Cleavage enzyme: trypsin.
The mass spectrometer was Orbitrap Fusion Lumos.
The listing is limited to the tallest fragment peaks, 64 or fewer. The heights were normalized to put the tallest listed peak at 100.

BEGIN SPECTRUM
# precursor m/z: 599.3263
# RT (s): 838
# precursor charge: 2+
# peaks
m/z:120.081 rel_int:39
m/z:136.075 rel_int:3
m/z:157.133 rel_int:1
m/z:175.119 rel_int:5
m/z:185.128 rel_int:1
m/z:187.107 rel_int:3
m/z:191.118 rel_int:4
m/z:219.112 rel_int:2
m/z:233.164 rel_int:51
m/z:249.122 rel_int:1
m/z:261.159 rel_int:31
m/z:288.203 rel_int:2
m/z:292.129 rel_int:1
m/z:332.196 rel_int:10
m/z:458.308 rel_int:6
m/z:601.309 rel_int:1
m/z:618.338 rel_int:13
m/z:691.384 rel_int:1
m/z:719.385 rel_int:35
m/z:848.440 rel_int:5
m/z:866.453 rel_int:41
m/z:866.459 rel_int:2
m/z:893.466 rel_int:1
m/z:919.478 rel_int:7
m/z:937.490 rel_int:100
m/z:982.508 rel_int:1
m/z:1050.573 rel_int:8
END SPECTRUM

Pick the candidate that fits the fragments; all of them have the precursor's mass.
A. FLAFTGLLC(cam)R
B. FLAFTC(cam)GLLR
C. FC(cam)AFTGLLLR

FLAFTC(cam)GLLR, option B. Ion matches (b and y): 8 for A, 10 for B and 3 for C.

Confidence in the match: 0.99
Fragment annotation: 120.081 F immonium; 157.133 internal LA-CO; 175.119 y1; 185.128 internal LA; 191.118 internal AF-CO; 219.112 internal AF; 233.164 a2; 249.122 internal FT; 261.159 b2; 288.203 y2; 332.196 b3; 458.308 y4; 601.309 y5-NH3; 618.338 y5; 719.385 y6; 848.440 y7-H2O; 866.453 y7; 919.478 y8-H2O; 937.490 y8; 1050.573 y9